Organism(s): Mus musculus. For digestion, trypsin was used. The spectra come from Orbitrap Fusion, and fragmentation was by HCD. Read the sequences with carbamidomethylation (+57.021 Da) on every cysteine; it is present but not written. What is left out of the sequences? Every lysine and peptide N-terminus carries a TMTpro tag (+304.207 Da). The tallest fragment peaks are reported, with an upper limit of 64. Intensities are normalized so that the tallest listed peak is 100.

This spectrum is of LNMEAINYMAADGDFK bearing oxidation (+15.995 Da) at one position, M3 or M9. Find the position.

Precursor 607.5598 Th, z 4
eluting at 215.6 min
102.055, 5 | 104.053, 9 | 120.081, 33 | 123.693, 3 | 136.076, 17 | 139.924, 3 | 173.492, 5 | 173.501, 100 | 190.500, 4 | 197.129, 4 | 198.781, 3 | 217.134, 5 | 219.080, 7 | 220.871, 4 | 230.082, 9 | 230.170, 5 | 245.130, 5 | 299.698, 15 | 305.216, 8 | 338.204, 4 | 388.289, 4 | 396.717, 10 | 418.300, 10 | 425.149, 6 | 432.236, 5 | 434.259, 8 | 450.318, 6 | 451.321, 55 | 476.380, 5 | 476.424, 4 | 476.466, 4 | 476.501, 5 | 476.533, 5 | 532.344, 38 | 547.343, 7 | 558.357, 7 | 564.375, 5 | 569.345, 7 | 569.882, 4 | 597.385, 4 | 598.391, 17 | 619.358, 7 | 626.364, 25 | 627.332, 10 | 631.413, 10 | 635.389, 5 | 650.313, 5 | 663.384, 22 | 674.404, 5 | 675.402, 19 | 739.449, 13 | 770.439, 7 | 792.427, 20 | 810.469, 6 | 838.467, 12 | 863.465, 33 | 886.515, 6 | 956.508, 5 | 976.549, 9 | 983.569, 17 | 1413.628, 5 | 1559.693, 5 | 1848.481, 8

LNMEAINYM[Oxidation]AADGDFK, modified at M9. It is M9, and not M3, that fits b3 at 663.384, b4 at 792.427 and b5 at 863.465.

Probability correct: 99%
What each peak is: 451.32 is y1; 532.34 is b2; 863.47 is b5; 120.08 is F immonium; 663.38 is b3; 792.43 is b4; 598.39 is y2; 136.08 is Y immonium; 299.70 is y2++; 418.30 is b1; 976.55 is b6; 104.05 is M immonium; 305.22 is whole tag; 219.08 is internal-M[Oxidation]A; 770.44 is y4; 425.15 is internal-NYM[Oxidation]; 956.51 is y6; 102.06 is E immonium; 635.39 is a3